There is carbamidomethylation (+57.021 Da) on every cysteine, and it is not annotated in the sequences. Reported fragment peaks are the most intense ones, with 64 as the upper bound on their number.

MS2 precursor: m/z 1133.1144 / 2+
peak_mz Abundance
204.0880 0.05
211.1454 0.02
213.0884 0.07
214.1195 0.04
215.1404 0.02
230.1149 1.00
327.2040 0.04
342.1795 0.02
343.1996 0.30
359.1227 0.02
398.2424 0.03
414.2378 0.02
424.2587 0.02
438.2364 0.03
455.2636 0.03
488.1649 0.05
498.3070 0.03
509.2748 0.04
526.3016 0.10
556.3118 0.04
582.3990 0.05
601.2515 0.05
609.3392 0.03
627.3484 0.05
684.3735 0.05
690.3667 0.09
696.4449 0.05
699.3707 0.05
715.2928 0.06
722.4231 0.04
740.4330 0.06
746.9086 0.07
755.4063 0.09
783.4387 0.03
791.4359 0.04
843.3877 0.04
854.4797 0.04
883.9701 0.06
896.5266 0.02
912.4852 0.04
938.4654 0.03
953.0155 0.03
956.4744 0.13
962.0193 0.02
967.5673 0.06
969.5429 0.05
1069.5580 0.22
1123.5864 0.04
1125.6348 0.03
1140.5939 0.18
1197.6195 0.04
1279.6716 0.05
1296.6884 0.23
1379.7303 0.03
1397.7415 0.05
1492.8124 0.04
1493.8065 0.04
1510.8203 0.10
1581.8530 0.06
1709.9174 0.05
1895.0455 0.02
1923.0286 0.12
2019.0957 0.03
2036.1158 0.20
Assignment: NDEELNKLLGGITIAQGGVLPN, 0.99
Modifications: none; Elemental formula: C98H165N27O34; Mass error: +5.7 ppm; Explained intensity: 79%; Bond coverage: 16 of 21; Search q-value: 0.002; Precursor neutral mass: 2264.214 Da; Order not shown by the fragments: N1-E3, G10-I12, P21-N22
Annotation:
- y2+, 230.1149
- y3+, 343.1996
- b12+, 1296.6884
- b9+, 1069.5580
- b20+, 2036.1158
- b8+, 956.4744
- b19+, 1923.0286
- b14+, 1510.8203
- b13-H2O++, 690.3667
- y8+, 755.4063
- b14-H2O++, 746.9086
- y2-NH3+, 213.0884
- b15+, 1581.8530
- b17++, 883.9701
- b6+, 715.2928
- b4+, 488.1649
- y7+, 684.3735
- b13+, 1397.7415
- b12-NH3+, 1279.6716
- b16+, 1709.9174
- y10+, 969.5429
- b13++, 699.3707
- b5+, 601.2515
- b14-NH3+, 1493.8065
- y6+, 556.3118
- b18++, 912.4852
- b7+, 843.3877
- b14-H2O+, 1492.8124
- internal GGVL, 327.2040
- internal GGV, 214.1195
- b15++, 791.4359
- b8-H2O+, 938.4654
- b20-NH3+, 2019.0957
- b19-H2O++, 953.0155
- b13-H2O+, 1379.7303
- internal LP, 211.1454
- internal IT, 215.1404
- internal QGGV, 342.1795
- b3+, 359.1227
- b19++, 962.0193
- y4-H2O+, 424.2587
- internal TIAQ, 414.2378
- a19+, 1895.0455

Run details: Conditions of this sample: organism: Montipora capitata; material: skeletal matrix; treatment: non-bleached. Cleaved with trypsin. Fragment spectra were generated by HCD and measured on Q Exactive.